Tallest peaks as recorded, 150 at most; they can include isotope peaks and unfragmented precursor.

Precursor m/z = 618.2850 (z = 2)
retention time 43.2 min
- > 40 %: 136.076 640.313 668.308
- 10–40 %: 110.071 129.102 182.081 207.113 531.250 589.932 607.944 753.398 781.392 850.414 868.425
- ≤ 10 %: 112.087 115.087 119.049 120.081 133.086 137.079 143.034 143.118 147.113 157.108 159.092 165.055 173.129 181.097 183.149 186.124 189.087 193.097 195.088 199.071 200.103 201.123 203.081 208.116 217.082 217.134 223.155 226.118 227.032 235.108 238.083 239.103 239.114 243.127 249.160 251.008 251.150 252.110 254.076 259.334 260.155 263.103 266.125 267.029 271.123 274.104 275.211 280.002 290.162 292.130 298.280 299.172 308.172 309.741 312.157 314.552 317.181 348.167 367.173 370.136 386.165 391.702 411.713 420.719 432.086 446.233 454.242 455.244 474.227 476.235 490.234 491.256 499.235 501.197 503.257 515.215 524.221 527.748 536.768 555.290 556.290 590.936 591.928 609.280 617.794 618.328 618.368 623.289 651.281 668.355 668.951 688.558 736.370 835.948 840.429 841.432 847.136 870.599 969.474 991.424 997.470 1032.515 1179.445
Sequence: RMWGHLSEGY
ID confidence: confident
Error: +0.1 ppm | Protein match: Huntingtin-interacting protein 1 (HIP1, O00291) | Order not shown by the fragments: R1-W3
Assigned peaks:
182.081 → y(1)
239.103 → y(2)
474.227 → b(3)
531.250 → b(4)
668.308 → b(5)
781.392 → b(6)
868.425 → b(7)
997.470 → b(8)
499.235 → b(8) 2+
527.748 → b(9) 2+
271.123 → b(2)-NH3
651.281 → b(5)-NH3
850.414 → b(7)-H2O
490.234 → b(8)-H2O 2+
260.155 → a(2)
446.233 → a(3)
503.257 → a(4)
640.313 → a(5)
753.398 → a(6)
840.429 → a(7)
969.474 → a(8)
609.280 → precursor-H2O 2+
173.129 → int. LS-CO
189.087 → int. SE-CO
195.088 → int. GH
199.071 → int. SE-H2O
201.123 → int. LS
217.082 → int. SE
223.155 → int. HL-CO
251.150 → int. HL
274.104 → int. SEG
308.172 → int. GHL
110.071 → immonium H
112.087 → immonium R-NH3
136.076 → immonium Y
159.092 → immonium W
137.079 → immonium Y isotope
841.432 → a(7) isotope

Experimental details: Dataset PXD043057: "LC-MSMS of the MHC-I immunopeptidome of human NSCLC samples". Taxonomy: Homo sapiens. Experimental condition: material: lung tumor tissue; clinical group: non-small cell lung carcinoma; extract: MHC class I immunoprecipitation (W6/32), eluted peptides. Measurement was carried out with no protease digestion. The peptides were measured on orbitrap.